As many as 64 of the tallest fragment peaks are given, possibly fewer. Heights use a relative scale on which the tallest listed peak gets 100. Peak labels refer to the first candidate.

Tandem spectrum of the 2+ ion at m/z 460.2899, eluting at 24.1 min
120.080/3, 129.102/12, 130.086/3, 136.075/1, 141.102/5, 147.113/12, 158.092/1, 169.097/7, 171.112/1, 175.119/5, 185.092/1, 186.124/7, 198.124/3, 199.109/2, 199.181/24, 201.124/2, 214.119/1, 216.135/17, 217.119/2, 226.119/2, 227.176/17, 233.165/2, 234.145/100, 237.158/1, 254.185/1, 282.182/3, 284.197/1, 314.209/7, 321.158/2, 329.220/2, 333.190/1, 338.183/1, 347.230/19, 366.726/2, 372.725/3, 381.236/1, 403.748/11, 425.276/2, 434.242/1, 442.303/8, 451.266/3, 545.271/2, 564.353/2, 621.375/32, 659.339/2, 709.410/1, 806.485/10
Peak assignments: y(1) +R = 175.12; y(2) +Y = 338.18; y(3) +L = 451.27; y(4) +I = 564.35; y(5) +G = 621.38; y(6) +K(+57.02) = 806.49; y(6)^2 = 403.75; y(1)-NH3 = 158.09; y(2)-NH3 = 321.16; y(3)-NH3 = 434.24; b(2)-NH3 = 282.18; int(GIL) = 284.20; Y immonium = 136.08
Plausible peptides:
#1 IK(+57.02)GILYR - 0.90
Mods: carbamidomethylation on K2
From protein: ATP synthase F(1) complex subunit gamma, mitochondrial (Atp5f1c, Q91VR2)
Residues: 137-143
Precursor neutral mass: 918.565 Da

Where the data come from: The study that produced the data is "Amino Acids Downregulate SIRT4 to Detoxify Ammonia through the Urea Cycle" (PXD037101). The biological material was derived from Mus musculus. Experimental condition: material: liver; extract: carbamyl-lysine peptide immunoenrichment. Digestion protease: trypsin. Setup: Orbitrap Fusion Lumos, HCD.